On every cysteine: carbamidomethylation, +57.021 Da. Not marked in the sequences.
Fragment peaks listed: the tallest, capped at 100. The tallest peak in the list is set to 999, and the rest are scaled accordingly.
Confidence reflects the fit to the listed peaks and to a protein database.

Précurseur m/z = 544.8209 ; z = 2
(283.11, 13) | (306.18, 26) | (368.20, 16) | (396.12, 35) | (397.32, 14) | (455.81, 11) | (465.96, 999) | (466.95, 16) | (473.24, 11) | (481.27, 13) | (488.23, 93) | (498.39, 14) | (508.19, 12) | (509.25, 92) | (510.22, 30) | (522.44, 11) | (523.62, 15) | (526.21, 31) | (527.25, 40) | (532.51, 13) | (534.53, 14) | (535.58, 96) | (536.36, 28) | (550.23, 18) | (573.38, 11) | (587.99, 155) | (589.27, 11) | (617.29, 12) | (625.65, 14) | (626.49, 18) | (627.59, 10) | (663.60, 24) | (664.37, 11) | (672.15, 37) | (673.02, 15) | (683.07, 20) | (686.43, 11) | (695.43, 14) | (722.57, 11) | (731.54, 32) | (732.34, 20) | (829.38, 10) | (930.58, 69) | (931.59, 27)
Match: SAPFLEALLK 0.90
PTMs: none
Elemental formula: C52H85N11O14
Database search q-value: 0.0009
Protein: Histidine kinase/HSP90-like ATPase domain-containing protein (KP509_31G021500, A0A8T2QW36)
Position in protein: 577-586
Stretches of unproven order: S1-A2, P3-K10
Marked peaks: 465.96 y8^2, 488.23 a5, 535.58 precursor-H2O^2, 930.58 y8, 931.59 y8 isotope

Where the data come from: Species sampled: Ceratopteris richardii. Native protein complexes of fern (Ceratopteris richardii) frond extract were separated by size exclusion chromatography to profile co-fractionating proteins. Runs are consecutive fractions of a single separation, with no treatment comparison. Experimental condition: run type: fraction series; material: frond extract; extract: native extract, size exclusion chromatography. Digestion: trypsin. Instrument used: Orbitrap Fusion. Fragment tolerance: 0.5 m/z.